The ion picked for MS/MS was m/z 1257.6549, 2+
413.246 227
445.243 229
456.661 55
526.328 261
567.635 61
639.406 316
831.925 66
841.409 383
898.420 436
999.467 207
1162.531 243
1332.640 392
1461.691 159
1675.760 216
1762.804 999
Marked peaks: 445.243 (y4); 841.409 (y8); 898.420 (y9); 999.467 (y10); 1162.531 (y11); 1332.640 (y13); 1461.691 (y14); 1675.760 (y16); 1762.804 (y17); 413.246 (b4); 526.328 (b5); 639.406 (b6)
Likeliest peptide: ADLLILLSDVEGLYTGPPSDPNSK
Chance of being right: 0.99
Other contenders: none close
Modified residues: none | Chemical formula: C112H180N26O39 | Calculated mass: 2513.2901 Da | Precursor error: +2.0 ppm | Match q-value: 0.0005

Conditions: organism=Arabidopsis thaliana. The sample: material: rosette leaf, StrepTactin affinity eluate. Digestion protease: trypsin. Analysis was carried out on Q Exactive.